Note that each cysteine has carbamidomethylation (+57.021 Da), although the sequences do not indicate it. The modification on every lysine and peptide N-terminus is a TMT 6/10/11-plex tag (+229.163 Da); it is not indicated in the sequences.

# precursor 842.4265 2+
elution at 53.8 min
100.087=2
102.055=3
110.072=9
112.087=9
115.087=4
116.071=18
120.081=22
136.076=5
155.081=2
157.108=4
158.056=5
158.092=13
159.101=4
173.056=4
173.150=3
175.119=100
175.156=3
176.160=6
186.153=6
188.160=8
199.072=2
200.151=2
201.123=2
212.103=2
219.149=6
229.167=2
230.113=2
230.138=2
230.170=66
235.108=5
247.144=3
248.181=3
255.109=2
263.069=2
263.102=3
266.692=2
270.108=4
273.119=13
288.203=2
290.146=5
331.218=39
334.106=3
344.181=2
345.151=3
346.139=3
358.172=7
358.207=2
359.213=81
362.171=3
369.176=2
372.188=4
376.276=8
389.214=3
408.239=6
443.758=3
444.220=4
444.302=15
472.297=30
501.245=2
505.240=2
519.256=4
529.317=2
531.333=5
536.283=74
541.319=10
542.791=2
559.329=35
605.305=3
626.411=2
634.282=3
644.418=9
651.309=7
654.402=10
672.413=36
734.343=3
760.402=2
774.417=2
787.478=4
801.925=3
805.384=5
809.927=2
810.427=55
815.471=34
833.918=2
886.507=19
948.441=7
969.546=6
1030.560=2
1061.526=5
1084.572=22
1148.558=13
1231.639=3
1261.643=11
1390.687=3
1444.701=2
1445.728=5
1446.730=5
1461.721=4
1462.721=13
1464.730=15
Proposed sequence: EISLE[+14.0157]AM[+15.9949]DFVDR
Match confidence: 0.90
Monoisotopic mass: 1682.8388 Da | Bonds covered: 11 of 11 | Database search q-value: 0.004 | Protein: Titin (Ttn, A2ASS6) | Position in protein: 33262-33273
Annotated peaks:
* 175.119 = y(1)
* 359.213 = b(1)
* 536.283 = y(4)
* 230.170 = tag ion
* 810.427 = p-CH4SO 2+
* 331.218 = a(1)
* 672.413 = b(4)
* 559.329 = b(3)
* 815.471 = b(5)
* 472.297 = b(2)
* 1084.572 = b(8)-CH4SO
* 120.081 = immonium F
* 886.507 = b(6)
* 444.302 = a(2)
* 158.092 = y(1)-NH3
* 273.119 = y(2)-NH3
* 1148.558 = y(10)-CH4SO
* 1261.643 = y(11)-CH4SO
* 654.402 = b(4)-H2O
* 541.319 = b(3)-H2O
* 644.418 = a(4)
* 112.087 = immonium R-NH3
* 651.309 = y(5)
* 948.441 = y(8)-CH4SO
* 969.546 = b(7)-CH4SO
* 219.149 = int(FV-CO)
* 531.333 = a(3)
* 805.384 = y(7)-CH4SO
* 1061.526 = y(9)-CH4SO
* 235.108 = int(DF-CO)
* 1446.730 = b(11)-CH4SO M+1
* 1445.728 = b(11)-CH4SO
* 290.146 = y(2)
* 519.256 = y(4)-NH3
* 157.108 = y(1)-H2O
* 787.478 = a(5)
* 372.188 = y(3)-NH3
* 263.102 = int(DF)
* 1231.639 = b(9)-CH4SO
* 334.106 = int(AM[+15.9949]D)
* 389.214 = y(3)
* 247.144 = int(FV)
* 102.055 = immonium E
* 362.171 = int(DFV)
* 734.343 = y(6)-CH4SO
* 634.282 = y(5)-NH3
* 263.069 = int(M[+15.9949]D)
* 344.181 = int(SLE[+14.0157])
* 833.918 = p-NH3 2+
* 201.123 = int(IS)

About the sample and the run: Sampled organism(s): Mus musculus. The protease here was trypsin. The instrument in this experiment was Q Exactive; ions were fragmented by HCD.